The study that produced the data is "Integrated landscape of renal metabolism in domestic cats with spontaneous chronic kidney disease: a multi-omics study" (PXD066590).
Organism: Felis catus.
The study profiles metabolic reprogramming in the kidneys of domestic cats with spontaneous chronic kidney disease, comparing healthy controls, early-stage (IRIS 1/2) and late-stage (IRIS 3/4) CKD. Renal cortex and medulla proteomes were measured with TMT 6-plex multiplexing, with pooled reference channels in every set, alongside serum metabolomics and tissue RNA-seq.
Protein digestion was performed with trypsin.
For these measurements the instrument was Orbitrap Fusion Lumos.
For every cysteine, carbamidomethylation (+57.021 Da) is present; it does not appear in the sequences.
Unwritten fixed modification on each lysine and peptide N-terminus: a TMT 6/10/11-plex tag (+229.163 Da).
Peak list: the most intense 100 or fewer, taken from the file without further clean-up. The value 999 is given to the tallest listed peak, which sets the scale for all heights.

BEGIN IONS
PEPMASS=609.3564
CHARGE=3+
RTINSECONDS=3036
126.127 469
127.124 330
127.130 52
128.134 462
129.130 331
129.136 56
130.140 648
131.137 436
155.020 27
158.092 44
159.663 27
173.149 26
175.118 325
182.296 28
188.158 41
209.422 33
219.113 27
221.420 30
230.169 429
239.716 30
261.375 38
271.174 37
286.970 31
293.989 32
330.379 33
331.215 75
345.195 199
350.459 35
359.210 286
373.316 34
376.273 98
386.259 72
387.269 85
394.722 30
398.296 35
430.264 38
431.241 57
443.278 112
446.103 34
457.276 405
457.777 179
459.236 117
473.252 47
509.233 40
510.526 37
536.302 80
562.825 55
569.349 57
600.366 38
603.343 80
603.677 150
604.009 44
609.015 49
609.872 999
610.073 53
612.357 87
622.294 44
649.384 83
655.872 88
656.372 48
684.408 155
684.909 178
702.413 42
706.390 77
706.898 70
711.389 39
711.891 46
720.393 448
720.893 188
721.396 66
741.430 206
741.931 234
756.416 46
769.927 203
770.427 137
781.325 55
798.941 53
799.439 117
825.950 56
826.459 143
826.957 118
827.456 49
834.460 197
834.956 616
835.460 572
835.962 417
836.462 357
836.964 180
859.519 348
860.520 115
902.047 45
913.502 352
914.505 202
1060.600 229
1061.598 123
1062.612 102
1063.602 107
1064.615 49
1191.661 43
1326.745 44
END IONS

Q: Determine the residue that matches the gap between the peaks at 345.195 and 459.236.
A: Difference 114.041, in line with asparagine (N) (residue mass 114.043).

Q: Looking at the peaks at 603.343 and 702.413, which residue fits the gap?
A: A gap of 99.070 fits valine (V), residue mass 99.068.

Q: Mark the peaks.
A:
* 126.127 = reporter ion
* 127.124 = reporter ion
* 127.130 = reporter ion
* 128.134 = reporter ion
* 129.130 = reporter ion
* 129.136 = reporter ion
* 130.140 = reporter ion
* 131.137 = reporter ion
* 158.092 = y1-NH3
* 175.118 = y1
* 230.169 = tag ion
* 271.174 = y2-NH3
* 345.195 = b1
* 387.269 = y3
* 431.241 = a2
* 457.276 = b4++
* 457.777 = b4++ iso1
* 459.236 = b2
* 562.825 = b6++
* 603.343 = y5
* 603.677 = p-NH3+++
* 604.009 = p-NH3+++ iso1
* 612.357 = b7++
* 655.872 = b8++
* 656.372 = b8++ iso1
* 684.408 = y10++
* 684.909 = y10++ iso1
* 702.413 = y6
* 711.389 = b9-H2O++
* 711.891 = b9-H2O++ iso1
* 720.393 = b9++
* 720.893 = b9++ iso1
* 721.396 = b9++ iso2
* 741.430 = y11++
* 741.931 = y11++ iso1
* 769.927 = b10++
* 770.427 = b10++ iso1
* 913.502 = y8
* 914.505 = y8 iso1

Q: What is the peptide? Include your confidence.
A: DNPKPNVSEVLR - secure

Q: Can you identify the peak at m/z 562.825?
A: Identity of m/z 562.825: b6++ - the first 6 residues (DNPKPN), charge 2+.

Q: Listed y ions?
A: y1, y3, y5, y6, y8, y10 and y11.

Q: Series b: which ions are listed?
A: b1, b2, b4, b6, b7, b8, b9 and b10.